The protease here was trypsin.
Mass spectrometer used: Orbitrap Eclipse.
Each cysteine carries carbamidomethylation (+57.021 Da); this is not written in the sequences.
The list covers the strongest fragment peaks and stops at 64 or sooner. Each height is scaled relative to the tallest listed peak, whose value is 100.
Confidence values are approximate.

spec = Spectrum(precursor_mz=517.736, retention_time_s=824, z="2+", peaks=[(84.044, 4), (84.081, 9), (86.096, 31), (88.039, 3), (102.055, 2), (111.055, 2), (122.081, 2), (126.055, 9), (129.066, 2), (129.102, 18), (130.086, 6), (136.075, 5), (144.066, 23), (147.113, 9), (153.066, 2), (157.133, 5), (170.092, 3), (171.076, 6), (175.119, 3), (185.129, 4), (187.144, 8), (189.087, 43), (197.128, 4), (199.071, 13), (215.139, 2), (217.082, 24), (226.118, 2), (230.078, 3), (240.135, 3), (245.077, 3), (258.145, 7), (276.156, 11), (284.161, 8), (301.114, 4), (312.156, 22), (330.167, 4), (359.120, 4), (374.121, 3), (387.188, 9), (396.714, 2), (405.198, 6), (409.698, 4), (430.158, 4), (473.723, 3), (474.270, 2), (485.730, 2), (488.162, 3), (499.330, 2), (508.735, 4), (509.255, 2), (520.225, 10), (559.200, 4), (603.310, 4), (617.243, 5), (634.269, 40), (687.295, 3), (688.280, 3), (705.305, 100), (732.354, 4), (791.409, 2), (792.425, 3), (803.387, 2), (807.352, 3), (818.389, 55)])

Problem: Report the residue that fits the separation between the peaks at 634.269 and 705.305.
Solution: The spacing of 71.036 matches alanine (A), whose residue mass is 71.037.

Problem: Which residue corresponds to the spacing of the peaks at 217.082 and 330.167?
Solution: Observed 113.085, residue mass 113.084, matched to leucine or isoleucine (L/I).

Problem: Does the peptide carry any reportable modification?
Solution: Modifications to report: none.

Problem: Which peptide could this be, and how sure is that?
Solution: DTLANDEEK [very high, 99%]

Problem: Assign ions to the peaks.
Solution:
- y1, 147.113
- y2, 276.156
- y3, 405.198
- y4, 520.225
- y5, 634.269
- y6, 705.305
- y7, 818.389
- y7++, 409.698
- b2, 217.082
- b3, 330.167
- y1-H2O, 129.102
- y1-NH3, 130.086
- y2-H2O, 258.145
- y3-H2O, 387.188
- y5-NH3, 617.243
- y6-H2O, 687.295
- y6-NH3, 688.280
- b2-H2O, 199.071
- b3-H2O, 312.156
- a1, 88.039
- a2, 189.087
- p-H2O++, 508.735
- int(LA-CO), 157.133
- int(LA), 185.129
- int(TL-CO), 187.144
- int(TL-H2O), 197.128
- int(TL), 215.139
- int(ND), 230.078
- int(DE), 245.077
- int(AND), 301.114
- int(NDE), 359.120
- int(DEE), 374.121
- int(ANDE), 430.158
- int(NDEE), 488.162
- Imm-E-H2O, 84.044
- Imm-K-NH3, 84.081
- Imm-L/I, 86.096
- Imm-E, 102.055

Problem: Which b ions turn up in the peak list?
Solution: b2 and b3.